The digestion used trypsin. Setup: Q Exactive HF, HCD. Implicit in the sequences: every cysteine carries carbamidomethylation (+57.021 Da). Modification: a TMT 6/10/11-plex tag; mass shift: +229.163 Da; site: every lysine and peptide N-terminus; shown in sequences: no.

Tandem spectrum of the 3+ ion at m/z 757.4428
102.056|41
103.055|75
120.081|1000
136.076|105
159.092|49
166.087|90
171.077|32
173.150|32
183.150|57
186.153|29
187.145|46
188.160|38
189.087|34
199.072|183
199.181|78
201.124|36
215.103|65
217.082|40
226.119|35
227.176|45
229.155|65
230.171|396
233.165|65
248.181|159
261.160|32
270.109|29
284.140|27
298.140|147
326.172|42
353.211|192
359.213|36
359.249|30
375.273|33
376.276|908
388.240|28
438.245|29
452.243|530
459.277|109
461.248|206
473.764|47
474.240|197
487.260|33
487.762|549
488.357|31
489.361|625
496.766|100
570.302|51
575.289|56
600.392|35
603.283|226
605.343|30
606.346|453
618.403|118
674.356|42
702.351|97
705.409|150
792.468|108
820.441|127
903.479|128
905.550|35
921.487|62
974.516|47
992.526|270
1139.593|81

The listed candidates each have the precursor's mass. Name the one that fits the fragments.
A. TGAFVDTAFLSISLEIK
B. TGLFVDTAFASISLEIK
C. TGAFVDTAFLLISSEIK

C, peptide TGAFVDTAFLLISSEIK. b and y ions matched in the spectrum: 11 for A, 4 for B and 13 for C.

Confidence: almost certain
Peak labels:
102.056  imm E
120.081  imm F
189.087  internal-DT-CO
199.072  internal-DT-H2O
199.181  internal-LL-CO
201.124  internal-IS
215.103  internal-VD
217.082  internal-DT
227.176  internal-LL
230.171  intact tag
233.165  internal-FL-CO
261.160  internal-FL
359.249  y1-NH3
376.276  y1
388.240  b2
459.277  b3
489.361  y2
600.392  y3-H2O
606.346  b4
618.403  y3
705.409  b5
792.468  y5
820.441  b6
903.479  b7-H2O
905.550  y6
921.487  b7
974.516  b8-H2O
992.526  b8
1139.593  b9